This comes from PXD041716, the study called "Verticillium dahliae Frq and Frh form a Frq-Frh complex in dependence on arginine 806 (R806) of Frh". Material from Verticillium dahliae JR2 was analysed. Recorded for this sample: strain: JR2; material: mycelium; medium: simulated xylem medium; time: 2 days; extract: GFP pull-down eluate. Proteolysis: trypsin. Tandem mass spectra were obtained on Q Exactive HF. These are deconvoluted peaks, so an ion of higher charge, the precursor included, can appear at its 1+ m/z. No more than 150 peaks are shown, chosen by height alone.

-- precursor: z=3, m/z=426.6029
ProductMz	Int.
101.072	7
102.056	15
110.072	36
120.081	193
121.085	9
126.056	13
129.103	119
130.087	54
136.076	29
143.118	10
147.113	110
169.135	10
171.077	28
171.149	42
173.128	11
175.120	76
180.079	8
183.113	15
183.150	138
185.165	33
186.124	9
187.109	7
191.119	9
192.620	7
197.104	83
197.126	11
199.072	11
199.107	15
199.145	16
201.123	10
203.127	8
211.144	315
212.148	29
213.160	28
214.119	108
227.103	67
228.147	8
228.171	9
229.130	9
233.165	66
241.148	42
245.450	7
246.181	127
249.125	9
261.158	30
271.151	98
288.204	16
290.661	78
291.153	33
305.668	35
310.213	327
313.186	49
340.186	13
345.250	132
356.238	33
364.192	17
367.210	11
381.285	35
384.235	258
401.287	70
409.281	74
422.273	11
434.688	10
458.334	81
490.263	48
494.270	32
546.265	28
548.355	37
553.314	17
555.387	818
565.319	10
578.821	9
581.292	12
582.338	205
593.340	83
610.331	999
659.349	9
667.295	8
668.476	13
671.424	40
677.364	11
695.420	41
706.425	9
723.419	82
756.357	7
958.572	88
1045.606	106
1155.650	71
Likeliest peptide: [+57.0215]-GRIPEIPLVVK 70%
Precursor neutral mass: 1276.787 Da
Assigned peaks: imm(E) (102.06) | y1-18 (129.10) | y1-17 (130.09) | y1 (147.11) | int(VV-28) (171.15) | y3^2+ (173.13) | int(IP-28) (183.15) | int(LV-28) (185.17) | b3^2+ (192.62) | int(PE-28) (199.11) | int(VV) (199.15) | int(IP) (211.14) | int(IP) isotope (212.15) | int(LV) (213.16) | int(PE) (227.10) | y2-18 (228.17) | b4^2+ (241.15) | y2 (246.18) | b2 (271.15) | b5^2+ (305.67) | int(PLV) (310.21) | int(IPE) (340.19) | y3 (345.25) | a3 (356.24) | b3-17 (367.21) | b3 (384.24) | int(PLVV) (409.28) | y4 (458.33) | y5 (555.39) | a5 (582.34) | b5 (610.33) | y6 (668.48) | a6 (695.42) | b6 (723.42)